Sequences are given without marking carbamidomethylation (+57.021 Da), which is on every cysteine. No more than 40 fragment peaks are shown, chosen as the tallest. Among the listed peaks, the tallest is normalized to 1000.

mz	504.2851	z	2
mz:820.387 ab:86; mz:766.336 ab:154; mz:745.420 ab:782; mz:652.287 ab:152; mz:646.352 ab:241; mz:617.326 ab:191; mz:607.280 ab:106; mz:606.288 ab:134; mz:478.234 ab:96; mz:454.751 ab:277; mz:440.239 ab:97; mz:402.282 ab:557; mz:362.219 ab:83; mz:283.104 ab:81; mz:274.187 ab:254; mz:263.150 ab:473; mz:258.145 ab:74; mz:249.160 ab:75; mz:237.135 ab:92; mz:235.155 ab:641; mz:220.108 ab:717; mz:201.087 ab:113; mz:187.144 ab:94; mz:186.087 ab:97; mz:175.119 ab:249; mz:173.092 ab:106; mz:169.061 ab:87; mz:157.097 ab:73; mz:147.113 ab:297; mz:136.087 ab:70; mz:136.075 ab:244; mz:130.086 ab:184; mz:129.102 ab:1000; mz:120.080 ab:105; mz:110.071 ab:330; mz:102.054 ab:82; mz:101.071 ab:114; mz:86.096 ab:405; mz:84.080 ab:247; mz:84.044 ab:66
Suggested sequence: [+26.0157]-VHVEDVRK (0.45) or anything else (0.55)
Fragment ions:
mz,ion
84.044,Imm-E-18
84.080,Imm-K-17
102.054,Imm-E
110.071,Imm-H
129.102,y1-18
130.086,y1-17
147.113,y1
235.155,a2
263.150,b2
362.219,b3
402.282,y3
606.288,b5
646.352,y5
745.420,y6

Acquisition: Material from Prevotella intermedia ATCC 25611 = DSM 20706 was analysed. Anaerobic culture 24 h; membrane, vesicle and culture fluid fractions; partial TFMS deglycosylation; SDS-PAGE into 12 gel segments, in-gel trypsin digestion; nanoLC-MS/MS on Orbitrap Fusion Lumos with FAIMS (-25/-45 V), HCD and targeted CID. The sample: strain: ATCC 25611; medium: brain-heart infusion and tryptic soy broth with hemin, vitamin K and cysteine; time: 24 h growth. Proteins were subjected to digestion with trypsin. For these measurements the instrument was Orbitrap Fusion Lumos.